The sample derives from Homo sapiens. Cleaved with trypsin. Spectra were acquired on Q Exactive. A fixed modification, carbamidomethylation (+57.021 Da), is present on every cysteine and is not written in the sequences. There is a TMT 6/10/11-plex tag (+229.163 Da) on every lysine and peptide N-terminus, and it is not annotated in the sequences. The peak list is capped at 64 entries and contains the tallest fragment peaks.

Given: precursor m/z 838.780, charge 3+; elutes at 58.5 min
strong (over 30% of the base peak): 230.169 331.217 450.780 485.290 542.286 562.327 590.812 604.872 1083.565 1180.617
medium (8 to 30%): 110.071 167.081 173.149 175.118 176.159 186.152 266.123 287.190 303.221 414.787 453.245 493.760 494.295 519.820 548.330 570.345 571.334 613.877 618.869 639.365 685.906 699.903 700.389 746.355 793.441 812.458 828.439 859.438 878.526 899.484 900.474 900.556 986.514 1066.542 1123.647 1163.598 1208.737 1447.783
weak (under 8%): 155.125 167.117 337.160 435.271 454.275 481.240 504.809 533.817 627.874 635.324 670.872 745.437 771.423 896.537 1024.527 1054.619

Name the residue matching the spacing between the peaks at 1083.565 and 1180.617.
The gap amounts to 97.052; the matching residue is proline (P) at residue mass 97.053.

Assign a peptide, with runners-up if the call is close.
  TPKDS[+79.9663]PGIPPSAGAHQLFR: 99%

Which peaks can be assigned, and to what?
110.071 is immonium H | 175.118 is y1 | 230.169 is whole tag | 266.123 is internal HQ | 303.221 is a1 | 331.217 is b1 | 337.160 is internal AHQ | 435.271 is y3 | 450.780 is b4^2+ | 481.240 is internal PPSAGA | 485.290 is b5-98^2+ | 493.760 is y9^2+ | 533.817 is b6-98^2+ | 542.286 is y10^2+ | 562.327 is b7-98^2+ | 570.345 is internal PKD | 590.812 is y11^2+ | 618.869 is b8-98^2+ | 700.389 is y5 | 771.423 is y6 | 828.439 is y7 | 899.484 is y8 | 900.556 is b4 | 986.514 is y9 | 1066.542 is y10-17 | 1083.565 is y10 | 1123.647 is b7-98 | 1163.598 is y11-17 | 1180.617 is y11 | 1447.783 is y14

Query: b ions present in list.
b1 and b4.

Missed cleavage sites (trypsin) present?
Total missed: 1 (after K3).

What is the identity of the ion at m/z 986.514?
m/z 986.514 is y9: the last 9 residues (SAGAHQLFR), charge 1+.